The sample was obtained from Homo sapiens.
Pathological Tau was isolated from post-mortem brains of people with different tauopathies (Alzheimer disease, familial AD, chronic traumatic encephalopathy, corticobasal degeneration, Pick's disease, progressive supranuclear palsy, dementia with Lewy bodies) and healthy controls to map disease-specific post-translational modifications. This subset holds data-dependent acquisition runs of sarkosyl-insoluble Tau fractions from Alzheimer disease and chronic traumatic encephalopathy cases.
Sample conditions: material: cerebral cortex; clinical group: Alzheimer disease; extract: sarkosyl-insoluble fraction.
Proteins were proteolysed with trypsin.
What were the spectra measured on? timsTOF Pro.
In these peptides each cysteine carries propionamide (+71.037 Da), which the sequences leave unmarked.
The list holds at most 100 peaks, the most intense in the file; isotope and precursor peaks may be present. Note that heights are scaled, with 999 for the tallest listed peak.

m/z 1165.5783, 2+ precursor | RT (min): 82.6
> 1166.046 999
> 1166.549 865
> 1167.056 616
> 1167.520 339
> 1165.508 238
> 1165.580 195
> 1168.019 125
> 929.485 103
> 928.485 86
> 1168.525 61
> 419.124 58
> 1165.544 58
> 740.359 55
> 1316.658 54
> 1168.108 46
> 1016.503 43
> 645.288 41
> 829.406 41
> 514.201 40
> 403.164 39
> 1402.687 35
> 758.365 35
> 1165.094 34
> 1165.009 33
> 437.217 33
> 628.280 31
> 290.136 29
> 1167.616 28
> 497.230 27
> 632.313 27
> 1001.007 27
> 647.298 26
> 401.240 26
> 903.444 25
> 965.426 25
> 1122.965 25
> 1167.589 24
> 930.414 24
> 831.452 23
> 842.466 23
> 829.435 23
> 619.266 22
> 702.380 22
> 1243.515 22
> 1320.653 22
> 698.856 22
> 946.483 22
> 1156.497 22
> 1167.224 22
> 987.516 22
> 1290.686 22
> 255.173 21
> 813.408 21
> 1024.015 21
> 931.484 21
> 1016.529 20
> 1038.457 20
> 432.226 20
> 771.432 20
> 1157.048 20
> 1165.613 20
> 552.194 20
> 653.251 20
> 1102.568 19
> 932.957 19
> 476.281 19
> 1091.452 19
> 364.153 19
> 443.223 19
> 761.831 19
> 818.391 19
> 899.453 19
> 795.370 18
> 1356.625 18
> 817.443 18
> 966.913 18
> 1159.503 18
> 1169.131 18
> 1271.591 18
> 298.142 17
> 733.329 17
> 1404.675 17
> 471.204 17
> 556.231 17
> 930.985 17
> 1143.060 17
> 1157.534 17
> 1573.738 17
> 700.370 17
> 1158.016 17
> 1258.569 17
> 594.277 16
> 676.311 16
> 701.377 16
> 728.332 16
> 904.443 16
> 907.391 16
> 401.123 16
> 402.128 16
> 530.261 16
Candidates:
#1 EN[Deamidated]CLILAVSPANSDLANSDALK, probability 0.65
#2 anything else, probability 0.35
Neutral mass: 2329.142 Da
Marked peaks: 419.124 (b3); 514.201 (b4-H2O); 645.288 (b5); 700.370 (y7-H2O); 740.359 (b6-H2O); 758.365 (b6); 829.406 (b7); 831.452 (y8); 928.485 (b8); 946.483 (y9); 1016.503 (y10-NH3); 1157.048 (precursor-NH3²⁺); 1165.580 (precursor²⁺); 1402.687 (y14)